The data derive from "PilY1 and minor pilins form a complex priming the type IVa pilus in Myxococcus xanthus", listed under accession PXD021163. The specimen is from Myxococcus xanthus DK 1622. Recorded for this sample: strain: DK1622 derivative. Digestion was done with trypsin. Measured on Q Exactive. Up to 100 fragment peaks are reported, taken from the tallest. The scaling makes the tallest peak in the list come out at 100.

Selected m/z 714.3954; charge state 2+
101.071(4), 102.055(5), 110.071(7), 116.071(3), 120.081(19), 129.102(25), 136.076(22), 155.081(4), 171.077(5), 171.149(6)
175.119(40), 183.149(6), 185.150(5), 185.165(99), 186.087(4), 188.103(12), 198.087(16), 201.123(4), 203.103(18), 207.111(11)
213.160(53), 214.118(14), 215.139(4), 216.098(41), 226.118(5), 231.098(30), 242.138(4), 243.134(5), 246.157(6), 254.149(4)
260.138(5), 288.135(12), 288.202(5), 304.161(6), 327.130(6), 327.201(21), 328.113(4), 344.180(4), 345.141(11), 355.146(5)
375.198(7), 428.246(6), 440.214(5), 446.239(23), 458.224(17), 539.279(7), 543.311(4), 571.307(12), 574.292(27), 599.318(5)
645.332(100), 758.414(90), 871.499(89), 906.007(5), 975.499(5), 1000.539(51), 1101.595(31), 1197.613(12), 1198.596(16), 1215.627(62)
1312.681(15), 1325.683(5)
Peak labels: {"175.119": "y(1)", "304.161": "y(2)", "375.198": "y(3)", "446.239": "y(4)", "574.292": "y(5)", "645.332": "y(6)", "758.414": "y(7)", "871.499": "y(8)", "1000.539": "y(9)", "1101.595": "y(10)", "1215.627": "y(11)", "213.160": "b(2)", "327.201": "b(3)", "428.246": "b(4)", "1197.613": "y(11)-H2O", "1198.596": "y(11)-NH3", "599.318": "y(11)-H2O^2", "539.279": "b(5)-H2O", "185.165": "a(2)", "188.103": "internal NT-CO", "198.087": "internal NT-H2O", "203.103": "internal TE-CO", "214.118": "internal VN", "215.139": "internal EL-CO", "216.098": "internal NT", "231.098": "internal TE", "243.134": "internal EL", "327.130": "internal NTE-H2O", "344.180": "internal TEL", "345.141": "internal NTE", "458.224": "internal NTEL", "101.071": "immonium Q", "102.055": "immonium E"}
Peptide matches:
- LVNTELLAQAAER (prob. 0.99)
Precursor mass error: -1.2 ppm
Bond coverage: 11 of 12
Order not fixed by the main ion series: L1-V2